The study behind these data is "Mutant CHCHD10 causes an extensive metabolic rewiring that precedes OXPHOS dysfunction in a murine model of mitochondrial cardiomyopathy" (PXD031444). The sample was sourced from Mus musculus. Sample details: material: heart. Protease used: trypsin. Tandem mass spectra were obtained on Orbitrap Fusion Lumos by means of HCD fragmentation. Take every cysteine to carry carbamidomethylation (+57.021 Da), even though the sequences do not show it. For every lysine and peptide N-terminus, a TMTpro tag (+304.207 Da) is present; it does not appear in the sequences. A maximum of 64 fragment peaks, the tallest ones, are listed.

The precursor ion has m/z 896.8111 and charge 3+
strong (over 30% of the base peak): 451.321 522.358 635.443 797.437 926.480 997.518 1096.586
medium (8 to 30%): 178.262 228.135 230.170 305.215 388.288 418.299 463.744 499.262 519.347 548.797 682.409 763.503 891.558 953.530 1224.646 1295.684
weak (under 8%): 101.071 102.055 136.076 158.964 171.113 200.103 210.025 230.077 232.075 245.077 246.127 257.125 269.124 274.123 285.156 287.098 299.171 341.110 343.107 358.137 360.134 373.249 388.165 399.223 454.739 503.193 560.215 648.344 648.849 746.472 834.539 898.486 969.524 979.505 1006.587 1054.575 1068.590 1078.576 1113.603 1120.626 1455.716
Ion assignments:
m/z 101.071: imm(Q)
m/z 102.055: imm(E)
m/z 136.076: imm(Y)
m/z 171.113: internal AV
m/z 200.103: internal QA
m/z 228.135: internal VQ
m/z 230.077: internal ND
m/z 232.075: internal AC
m/z 245.077: internal DE
m/z 246.127: internal CL-CO
m/z 257.125: internal GAQ
m/z 274.123: internal CL
m/z 287.098: internal NDG
m/z 299.171: internal AVQ
m/z 305.215: intact tag
m/z 358.137: internal NDGA
m/z 360.134: internal QAC
m/z 388.165: internal CLN
m/z 418.299: b1
m/z 451.321: y1
m/z 503.193: internal CLND
m/z 519.347: b2
m/z 522.358: y2
m/z 635.443: y3
m/z 682.409: b3
m/z 746.472: y4-NH3
m/z 763.503: y4
m/z 797.437: b4
m/z 834.539: y5
m/z 891.558: y6
m/z 898.486: a5
m/z 926.480: b5
m/z 969.524: a6
m/z 979.505: b6-H2O
m/z 997.518: b6
m/z 1006.587: y7
m/z 1068.590: a7
m/z 1078.576: b7-H2O
m/z 1096.586: b7
m/z 1120.626: y8
m/z 1224.646: b8
m/z 1295.684: b9
m/z 1455.716: b10
Top candidate: LTYDEAVQACLNDGAQIAK [very strong]
Formula: C104[13C]14H192N26[15N]4O38S | Theoretical neutral mass: 2687.4086 Da | Precursor error: +1.1 ppm | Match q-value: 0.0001 | Species: Mus musculus | Measured neutral mass: 2687.411 Da